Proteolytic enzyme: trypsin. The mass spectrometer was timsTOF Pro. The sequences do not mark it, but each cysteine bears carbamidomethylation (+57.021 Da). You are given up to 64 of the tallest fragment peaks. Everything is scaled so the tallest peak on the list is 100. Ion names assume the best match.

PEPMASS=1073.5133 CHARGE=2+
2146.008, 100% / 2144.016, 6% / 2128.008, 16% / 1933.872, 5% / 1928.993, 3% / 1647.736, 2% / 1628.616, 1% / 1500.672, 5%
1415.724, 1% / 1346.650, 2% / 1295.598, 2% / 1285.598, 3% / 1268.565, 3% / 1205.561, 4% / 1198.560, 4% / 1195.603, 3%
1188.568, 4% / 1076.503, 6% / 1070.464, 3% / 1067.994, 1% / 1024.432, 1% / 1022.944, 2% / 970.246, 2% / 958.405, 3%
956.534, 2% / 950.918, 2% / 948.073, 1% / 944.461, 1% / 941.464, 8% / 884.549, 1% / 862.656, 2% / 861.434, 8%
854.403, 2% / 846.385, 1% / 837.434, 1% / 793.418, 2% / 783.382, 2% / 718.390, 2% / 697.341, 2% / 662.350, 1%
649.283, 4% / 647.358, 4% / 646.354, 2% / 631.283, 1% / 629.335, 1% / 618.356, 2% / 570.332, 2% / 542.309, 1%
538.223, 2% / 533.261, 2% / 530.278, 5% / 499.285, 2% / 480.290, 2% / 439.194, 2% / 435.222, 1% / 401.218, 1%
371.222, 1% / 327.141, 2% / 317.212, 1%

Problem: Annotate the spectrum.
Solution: {"317.212": "y3 +AVK", "480.290": "y4 +Y", "783.382": "y7 +SDT", "941.464": "y9 +SA", "1198.560": "y11 +QE", "1285.598": "y12 +S", "1500.672": "y14 +SQ", "1647.736": "y15 +F", "1933.872": "y18 +SAQ", "371.222": "b4", "499.285": "b5 +Q", "646.354": "b6 +F", "861.434": "b8 +SQ", "1205.561": "b11 +SQE", "1268.565": "y12-NH3", "629.335": "b6-NH3", "1188.568": "b11-NH3", "618.356": "a6", "2146.008": "parent", "435.222": "internal TYAV"}

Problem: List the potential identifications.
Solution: LVSAQFSQSQESASDTYAVK (firm)

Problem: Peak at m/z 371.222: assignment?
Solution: The peak at m/z 371.222 comes from b4, that is, the first 4 residues (LVSA), charge 1+.

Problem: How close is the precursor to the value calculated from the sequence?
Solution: With a calculated m/z of 1073.5186, the error comes to -4.9 ppm.

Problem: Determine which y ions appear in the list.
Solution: y3, y4, y7, y9, y11, y12, y14, y15 and y18.

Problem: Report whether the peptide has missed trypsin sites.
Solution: It has none.